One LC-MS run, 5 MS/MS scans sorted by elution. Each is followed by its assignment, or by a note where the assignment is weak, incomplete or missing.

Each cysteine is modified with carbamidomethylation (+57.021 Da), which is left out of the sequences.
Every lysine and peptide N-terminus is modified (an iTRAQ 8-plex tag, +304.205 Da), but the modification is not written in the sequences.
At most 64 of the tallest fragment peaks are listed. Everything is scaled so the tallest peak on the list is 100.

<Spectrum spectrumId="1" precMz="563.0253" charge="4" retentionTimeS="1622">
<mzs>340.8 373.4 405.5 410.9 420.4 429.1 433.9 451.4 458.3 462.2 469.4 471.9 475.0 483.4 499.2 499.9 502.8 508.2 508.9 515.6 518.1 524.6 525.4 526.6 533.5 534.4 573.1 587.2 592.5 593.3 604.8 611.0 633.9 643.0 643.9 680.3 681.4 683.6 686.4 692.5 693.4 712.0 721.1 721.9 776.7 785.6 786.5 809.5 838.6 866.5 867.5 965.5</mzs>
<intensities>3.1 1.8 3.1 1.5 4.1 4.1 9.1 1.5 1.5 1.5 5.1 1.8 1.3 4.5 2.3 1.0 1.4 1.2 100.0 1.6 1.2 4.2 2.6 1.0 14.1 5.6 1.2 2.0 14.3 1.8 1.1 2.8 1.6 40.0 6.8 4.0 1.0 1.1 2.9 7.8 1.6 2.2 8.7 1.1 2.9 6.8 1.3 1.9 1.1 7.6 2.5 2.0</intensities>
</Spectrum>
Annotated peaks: 592.5 (y7 2+) | 643.0 (y8 2+ +T) | 692.5 (y9 2+ +V) | 721.1 (y10 2+ +G) | 785.6 (y11 2+ +E) | 420.4 (b1 +D) | 533.5 (b2 +I) | 680.3 (b3 +M(ox)) | 866.5 (b5 +EG) | 433.9 (b5 2+) | 534.4 (b2 M+1) | 681.4 (b3 M+1) | 867.5 (b5 M+1)
Best hit: DIM(ox)EGVTADDHM(diox)MK - about even, 45%; else DIM(ox)EGVTADDHMM(diox)K - about even, 45%
The site of the modification is ambiguous.

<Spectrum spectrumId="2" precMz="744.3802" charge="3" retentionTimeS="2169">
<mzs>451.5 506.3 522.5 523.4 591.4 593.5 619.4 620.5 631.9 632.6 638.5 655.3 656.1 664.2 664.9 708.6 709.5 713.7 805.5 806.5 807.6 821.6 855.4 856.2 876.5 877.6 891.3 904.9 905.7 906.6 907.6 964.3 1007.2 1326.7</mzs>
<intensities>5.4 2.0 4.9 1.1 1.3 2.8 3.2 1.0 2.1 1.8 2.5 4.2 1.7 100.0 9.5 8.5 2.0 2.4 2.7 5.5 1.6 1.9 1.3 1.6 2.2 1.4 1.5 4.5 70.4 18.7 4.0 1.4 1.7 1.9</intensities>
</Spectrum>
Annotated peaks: 451.5 (y1 +K) | 522.5 (y2 +A) | 593.5 (y3 +A) | 708.6 (y4 +D) | 821.6 (y5 +I) | 664.2 (y9 2+) | 713.7 (y10 2+ +V) | 638.5 (b3 +AM(ox)D) | 806.5 (b5 +PA) | 905.7 (b6 +V) | 709.5 (y4 M+1) | 807.6 (b5 M+1) | 906.6 (b6 M+1)
Best hit: AM(ox)DPAVPNMM(diox)IDAAK - about even, 45%; else AM(ox)DPAVPNM(diox)MIDAAK - about even, 40%; else another sequence or form - less likely, 15%
The site of the modification is ambiguous.

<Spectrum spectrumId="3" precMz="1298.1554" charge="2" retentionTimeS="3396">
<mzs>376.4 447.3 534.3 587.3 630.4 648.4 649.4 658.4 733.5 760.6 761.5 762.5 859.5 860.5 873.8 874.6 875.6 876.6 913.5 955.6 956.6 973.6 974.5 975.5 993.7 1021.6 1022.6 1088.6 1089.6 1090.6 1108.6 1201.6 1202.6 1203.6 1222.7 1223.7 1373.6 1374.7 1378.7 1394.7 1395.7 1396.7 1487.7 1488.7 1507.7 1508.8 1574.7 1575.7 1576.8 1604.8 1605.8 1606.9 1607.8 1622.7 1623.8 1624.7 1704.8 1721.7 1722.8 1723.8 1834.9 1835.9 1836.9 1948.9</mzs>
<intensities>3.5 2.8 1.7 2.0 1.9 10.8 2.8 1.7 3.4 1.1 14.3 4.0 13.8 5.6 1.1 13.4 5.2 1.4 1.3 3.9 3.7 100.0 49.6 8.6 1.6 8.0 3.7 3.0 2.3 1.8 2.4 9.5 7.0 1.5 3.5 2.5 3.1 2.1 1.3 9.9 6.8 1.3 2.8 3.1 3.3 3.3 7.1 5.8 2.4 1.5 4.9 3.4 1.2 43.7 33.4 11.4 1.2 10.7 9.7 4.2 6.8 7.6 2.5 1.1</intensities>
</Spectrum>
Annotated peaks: 587.3 (y6) | 658.4 (y7 +A) | 973.6 (y9 +PW(diox)) | 1088.6 (y10 +D) | 1201.6 (y11 +L) | 1373.6 (y13 +GD) | 1487.7 (y14 +N) | 1574.7 (y15 +S) | 1721.7 (y16 +F) | 1834.9 (y17 +I) | 376.4 (b1 +A) | 447.3 (b2 +A) | 534.3 (b3 +S) | 648.4 (b4 +N) | 761.5 (b5 +I) | 874.6 (b6 +I) | 1021.6 (b7 +F) | 1108.6 (b8 +S) | 1222.7 (b9 +N) | 1394.7 (b11 +GD) | 1507.7 (b12 +L) | 1622.7 (b13 +D) | 859.5 (y8-NH3) | 955.6 (y9-H2O) | 630.4 (b4-H2O) | 1604.8 (b13-H2O) | 1605.8 (b13-NH3) | 733.5 (a5) | 649.4 (b4 M+1) | 762.5 (b5 M+1) | 860.5 (y8-NH3 M+1) | 875.6 (b6 M+1) | 974.5 (y9 M+1) | 1022.6 (b7 M+1) | 1089.6 (y10 M+1) | 1202.6 (y11 M+1) | 1223.7 (b9 M+1) | 1374.7 (y13 M+1) | 1395.7 (b11 M+1) | 1488.7 (y14 M+1) | 1508.8 (b12 M+1) | 1575.7 (y15 M+1) | 1606.9 (b13-NH3 M+1) | 1623.8 (b13 M+1) | 1722.8 (y16 M+1) | 1835.9 (y17 M+1)
Best hit: AASNIIFSNGDLDPW(diox)AGGGIQR - highly likely, 90%
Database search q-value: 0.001
Order not shown by the fragments: G10-D11, P14-W15, G17-R22

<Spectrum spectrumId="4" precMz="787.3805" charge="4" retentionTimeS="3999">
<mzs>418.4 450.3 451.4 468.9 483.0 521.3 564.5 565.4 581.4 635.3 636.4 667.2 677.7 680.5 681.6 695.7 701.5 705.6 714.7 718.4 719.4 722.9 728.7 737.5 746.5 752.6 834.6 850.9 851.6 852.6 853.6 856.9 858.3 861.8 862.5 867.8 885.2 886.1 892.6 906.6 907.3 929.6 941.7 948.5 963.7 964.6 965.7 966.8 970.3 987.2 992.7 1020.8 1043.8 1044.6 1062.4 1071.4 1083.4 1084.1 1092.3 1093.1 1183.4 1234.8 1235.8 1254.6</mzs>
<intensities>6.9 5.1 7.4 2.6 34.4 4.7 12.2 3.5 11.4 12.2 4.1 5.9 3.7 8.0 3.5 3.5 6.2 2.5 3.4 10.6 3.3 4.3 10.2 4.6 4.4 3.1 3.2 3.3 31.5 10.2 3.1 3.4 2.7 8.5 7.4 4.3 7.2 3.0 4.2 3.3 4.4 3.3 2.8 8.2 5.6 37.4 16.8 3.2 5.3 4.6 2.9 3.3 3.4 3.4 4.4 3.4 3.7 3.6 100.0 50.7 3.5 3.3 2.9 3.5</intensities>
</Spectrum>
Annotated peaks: 450.3 (y3 +QM(ox)R) | 521.3 (y4 +A) | 635.3 (y5 +N) | 929.6 (y7 +FF) | 1092.3 (y18 2+) | 418.4 (b1 +L) | 581.4 (b2 +Y) | 680.5 (b3 +V) | 737.5 (b4 +G) | 851.6 (b5 +N) | 964.6 (b6 +I) | 483.0 (b6 2+) | 636.4 (y5 M+1) | 681.6 (b3 M+1) | 852.6 (b5 M+1) | 965.7 (b6 M+1)
Best hit: LYVGNIPFGITEEAM(diox)MDFFNAQM(ox)R - about even, 45%; else LYVGNIPFGITEEAMM(diox)DFFNAQM(ox)R - about even, 40%; else another sequence or form - less likely, 15%
The site of the modification is ambiguous.

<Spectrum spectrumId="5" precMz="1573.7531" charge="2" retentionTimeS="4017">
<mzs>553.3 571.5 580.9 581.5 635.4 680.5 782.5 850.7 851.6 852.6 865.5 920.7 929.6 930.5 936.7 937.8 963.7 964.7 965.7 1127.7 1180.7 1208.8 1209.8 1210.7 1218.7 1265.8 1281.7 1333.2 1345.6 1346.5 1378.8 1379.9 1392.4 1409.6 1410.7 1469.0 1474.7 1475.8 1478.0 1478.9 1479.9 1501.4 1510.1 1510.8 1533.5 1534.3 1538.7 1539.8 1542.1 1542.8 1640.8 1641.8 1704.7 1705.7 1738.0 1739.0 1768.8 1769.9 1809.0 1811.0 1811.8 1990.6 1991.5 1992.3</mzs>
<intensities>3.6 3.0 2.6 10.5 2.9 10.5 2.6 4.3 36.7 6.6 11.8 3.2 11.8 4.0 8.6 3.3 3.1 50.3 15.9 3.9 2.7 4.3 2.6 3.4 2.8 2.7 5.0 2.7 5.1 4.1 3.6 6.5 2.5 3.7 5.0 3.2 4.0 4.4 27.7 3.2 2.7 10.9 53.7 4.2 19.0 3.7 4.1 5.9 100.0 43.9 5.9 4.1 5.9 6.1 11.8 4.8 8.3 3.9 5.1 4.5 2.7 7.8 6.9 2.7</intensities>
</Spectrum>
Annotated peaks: 635.4 (y5) | 782.5 (y6 +F) | 929.6 (y7 +F) | 1409.6 (y11) | 1538.7 (y12 +E) | 1768.8 (y14 +TE) | 581.5 (b2 +LY) | 680.5 (b3 +V) | 851.6 (b5 +GN) | 964.7 (b6 +I) | 1208.8 (b8 +PF) | 1265.8 (b9 +G) | 1378.8 (b10 +I) | 1479.9 (b11 +T) | 1738.0 (b13 +EE) | 1809.0 (b14 +A) | 936.7 (a6) | 1180.7 (a8) | 852.6 (b5 M+1) | 930.5 (y7 M+1) | 965.7 (b6 M+1) | 1209.8 (b8 M+1) | 1739.0 (b13 M+1) | 1769.9 (y14 M+1)
Best hit: LYVGNIPFGITEEAMM(diox)DFFNAQM(ox)R - about even, 50%; else LYVGNIPFGITEEAM(diox)MDFFNAQM(ox)R - about even, 40%
The site of the modification is ambiguous.

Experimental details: The biological material was derived from Rattus rattus. Conditions of this sample: material: INS-1E insulinoma cells; strain: INS-1E. The protease here was trypsin. Recorded with CID fragmentation (instrument: LTQ Orbitrap Velos). Fragment m/z values are accurate only to about 0.5.